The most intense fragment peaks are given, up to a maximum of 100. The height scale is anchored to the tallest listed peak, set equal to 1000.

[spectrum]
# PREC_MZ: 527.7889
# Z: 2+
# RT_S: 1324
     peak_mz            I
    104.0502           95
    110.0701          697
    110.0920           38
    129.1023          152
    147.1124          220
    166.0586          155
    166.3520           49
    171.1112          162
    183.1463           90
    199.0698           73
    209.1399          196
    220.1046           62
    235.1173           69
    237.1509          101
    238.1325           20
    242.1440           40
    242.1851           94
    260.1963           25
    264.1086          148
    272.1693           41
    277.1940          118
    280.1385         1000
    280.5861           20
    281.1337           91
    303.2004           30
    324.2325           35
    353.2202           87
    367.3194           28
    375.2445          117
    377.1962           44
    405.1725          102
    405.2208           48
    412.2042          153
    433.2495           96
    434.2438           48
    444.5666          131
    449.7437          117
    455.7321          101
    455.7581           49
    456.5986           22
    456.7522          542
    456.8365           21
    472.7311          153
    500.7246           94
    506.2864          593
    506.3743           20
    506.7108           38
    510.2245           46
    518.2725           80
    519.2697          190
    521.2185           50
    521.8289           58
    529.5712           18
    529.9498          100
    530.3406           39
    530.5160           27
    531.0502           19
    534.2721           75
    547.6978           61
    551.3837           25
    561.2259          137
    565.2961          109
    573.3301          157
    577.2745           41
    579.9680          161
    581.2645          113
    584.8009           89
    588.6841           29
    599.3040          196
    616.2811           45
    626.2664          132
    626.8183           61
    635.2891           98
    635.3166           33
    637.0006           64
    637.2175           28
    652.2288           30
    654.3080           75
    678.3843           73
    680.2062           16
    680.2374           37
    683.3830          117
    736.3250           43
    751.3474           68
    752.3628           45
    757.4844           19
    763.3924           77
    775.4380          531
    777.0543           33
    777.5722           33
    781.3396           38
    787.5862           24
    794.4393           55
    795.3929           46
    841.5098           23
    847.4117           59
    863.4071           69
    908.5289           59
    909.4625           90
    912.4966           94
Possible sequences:
  [+43.0058]-VHPVSTMIK	fairly high
Theoretical neutral mass: 1053.5641 Da; Error: -0.8 ppm; Share of listed intensity explained: 35%; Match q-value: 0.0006; Taxon: Homo sapiens; Order not shown by the fragments: V4-M7
Ions assigned:
110.0701: immonium H
129.1023: y1-H2O
147.1124: y1
238.1325: y4-NH3++
242.1851: y2-H2O
260.1963: y2
280.1385: b2
377.1962: b3
456.7522: y8++
519.2697: parent-NH3++
678.3843: y6
775.4380: y7
912.4966: y8

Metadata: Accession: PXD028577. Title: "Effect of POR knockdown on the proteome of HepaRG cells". The sample under study is from Homo sapiens. Experimental condition: strain: HepaRG; material: differentiated HepaRG cells. Protease used: trypsin. Instrument for these spectra: 6550 iFunnel Q-TOF LC/MS.